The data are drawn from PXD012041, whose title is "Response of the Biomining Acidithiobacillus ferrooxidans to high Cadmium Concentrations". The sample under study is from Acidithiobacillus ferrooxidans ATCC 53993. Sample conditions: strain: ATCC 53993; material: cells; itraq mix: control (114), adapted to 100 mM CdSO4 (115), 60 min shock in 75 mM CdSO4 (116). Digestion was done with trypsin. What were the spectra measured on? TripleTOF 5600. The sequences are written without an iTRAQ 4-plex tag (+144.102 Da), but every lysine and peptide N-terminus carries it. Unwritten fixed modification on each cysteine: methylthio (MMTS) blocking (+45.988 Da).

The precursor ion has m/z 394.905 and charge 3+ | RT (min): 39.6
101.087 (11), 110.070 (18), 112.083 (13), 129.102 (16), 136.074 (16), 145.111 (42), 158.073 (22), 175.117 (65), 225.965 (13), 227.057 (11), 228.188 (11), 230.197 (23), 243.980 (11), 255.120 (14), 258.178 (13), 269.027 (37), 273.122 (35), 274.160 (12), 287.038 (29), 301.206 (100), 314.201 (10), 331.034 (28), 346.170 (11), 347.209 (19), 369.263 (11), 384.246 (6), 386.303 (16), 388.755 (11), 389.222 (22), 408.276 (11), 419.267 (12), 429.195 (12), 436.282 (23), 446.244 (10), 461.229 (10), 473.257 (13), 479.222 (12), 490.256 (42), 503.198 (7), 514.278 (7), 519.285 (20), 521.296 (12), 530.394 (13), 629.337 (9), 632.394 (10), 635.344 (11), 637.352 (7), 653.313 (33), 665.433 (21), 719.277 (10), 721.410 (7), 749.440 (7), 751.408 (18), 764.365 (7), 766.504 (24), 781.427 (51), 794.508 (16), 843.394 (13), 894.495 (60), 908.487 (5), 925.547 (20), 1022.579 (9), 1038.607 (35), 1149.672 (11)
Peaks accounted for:
- y1 +R, 175.117
- y4 +TVD, 490.256
- y5 +Y, 653.313
- b2 +LK, 530.394
- b4 +YT, 794.508
- y2-NH3, 273.122
- y6-NH3, 908.487
- b4-H2O++, 388.755
- a1, 230.197
- a4, 766.504
- p-NH3+++, 389.222
- immonium Y, 136.074
Sequences that fit:
1. LKYTVDR [0.90]
Modifications: only the fixed ones
Elemental formula: C48[13C]6H91N13[15N]2O14
Share of listed intensity explained: 25%
Protein: Sulfite reductase [NADPH] hemoprotein beta-component (cysI, B5EQW2)
Location: 299-305
Neutral mass: 1181.693 Da
Residues whose order the peaks leave open: L1-K2, V5-D6